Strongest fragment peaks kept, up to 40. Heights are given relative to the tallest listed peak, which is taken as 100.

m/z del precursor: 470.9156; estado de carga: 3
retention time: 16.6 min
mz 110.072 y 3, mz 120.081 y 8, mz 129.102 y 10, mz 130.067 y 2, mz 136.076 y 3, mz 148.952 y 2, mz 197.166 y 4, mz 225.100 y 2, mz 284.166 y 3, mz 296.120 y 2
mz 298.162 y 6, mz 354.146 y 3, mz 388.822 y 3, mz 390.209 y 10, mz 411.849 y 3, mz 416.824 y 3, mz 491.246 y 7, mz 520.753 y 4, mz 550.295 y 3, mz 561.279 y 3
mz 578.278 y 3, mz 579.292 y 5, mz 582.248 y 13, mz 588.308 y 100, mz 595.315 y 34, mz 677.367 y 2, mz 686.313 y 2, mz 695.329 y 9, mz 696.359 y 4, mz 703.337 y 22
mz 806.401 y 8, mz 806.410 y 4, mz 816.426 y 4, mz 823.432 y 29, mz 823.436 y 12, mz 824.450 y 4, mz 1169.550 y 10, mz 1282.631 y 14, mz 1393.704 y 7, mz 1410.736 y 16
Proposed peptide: KIESHIDPTTGGR
Match confidence: 99%
Modified residues: none
Chemical formula: C59H99N19O21
Precursor error: -0.9 ppm
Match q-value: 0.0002
Measured neutral mass: 1409.725 Da
Labelled peaks:
imm. H 110.072
b5++ 298.162
y4 390.209
y10++ 520.753
y6 588.308
b5 595.315
y7-NH3 686.313
y7 703.337
b7-NH3 806.401
y8 816.426
b7 823.432
y11 1169.550
y12 1282.631
precursor 1410.736

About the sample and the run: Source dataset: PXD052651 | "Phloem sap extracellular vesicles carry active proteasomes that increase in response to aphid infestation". Organism of origin: Cucumis melo var. momordica. The sample: material: phloem sap extracellular vesicles. Protease: trypsin. The measurements were made on TripleTOF 5600.